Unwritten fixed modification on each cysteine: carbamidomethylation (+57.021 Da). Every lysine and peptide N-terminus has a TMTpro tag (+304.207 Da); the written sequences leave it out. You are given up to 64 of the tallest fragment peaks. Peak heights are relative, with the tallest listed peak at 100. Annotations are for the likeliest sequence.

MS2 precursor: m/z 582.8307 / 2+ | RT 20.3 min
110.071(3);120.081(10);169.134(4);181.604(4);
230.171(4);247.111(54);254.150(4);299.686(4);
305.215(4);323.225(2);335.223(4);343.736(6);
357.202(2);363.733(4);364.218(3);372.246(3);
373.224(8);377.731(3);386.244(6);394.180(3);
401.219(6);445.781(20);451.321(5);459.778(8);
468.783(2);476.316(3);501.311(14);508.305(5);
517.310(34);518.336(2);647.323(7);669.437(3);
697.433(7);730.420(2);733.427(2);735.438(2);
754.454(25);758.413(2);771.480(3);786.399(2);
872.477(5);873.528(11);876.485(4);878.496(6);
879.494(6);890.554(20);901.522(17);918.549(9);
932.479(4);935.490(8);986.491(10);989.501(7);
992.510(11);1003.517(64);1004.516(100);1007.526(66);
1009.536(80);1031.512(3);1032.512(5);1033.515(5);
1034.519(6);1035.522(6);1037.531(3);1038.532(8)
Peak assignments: 247.111 -> y2, 394.180 -> y3, 647.323 -> y6, 518.336 -> b2, 771.480 -> b5, 386.244 -> b5^2, 918.549 -> b6, 459.778 -> b6^2, 508.305 -> b7^2, 786.399 -> y7-17, 501.311 -> b2-17, 697.433 -> b4-17, 754.454 -> b5-17, 377.731 -> b5-17^2, 901.522 -> b6-17, 890.554 -> a6, 254.150 -> int(PVG), 401.219 -> int(PVGF), 120.081 -> imm(F), 305.215 -> cleaved tag
Best hit: GRPVGFPM
How sure: fairly high
Molecular formula: C47[13C]7H86N12[15N]2O12S
Calculated mass: 1163.6446 Da
Bond coverage: 4 of 7
Protein match: Heterogeneous nuclear ribonucleoprotein K (Hnrnpk, P61979)
Measured neutral mass: 1163.647 Da
Peptide ends: one end was not made by the enzyme
Stretches of unproven order: G1-R2, P3-G5

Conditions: In terms of species, the sample is from Mus musculus. The study develops a luminescence-based high-throughput assay for GLUT4 translocation and identifies a small-molecule insulin sensitizer that acts through Unc119 proteins, independently of PPAR. Proteomics samples were TMTpro 16-plex labelled, pooled and fractionated, so each run holds a mix of conditions. Reduction, alkylation, SP3 cleanup, trypsin/Lys-C digestion, TMTpro-16plex labelling, pooling, basic pH reverse-phase fractionation (24 fractions, 12 analysed), stage-tip desalting, LC-MS/MS on Orbitrap Eclipse. The sample: multiplex: pooled TMTpro-16plex channels of mixed experimental conditions. Digestion: trypsin. Fragment spectra were generated by HCD and measured on Orbitrap Eclipse.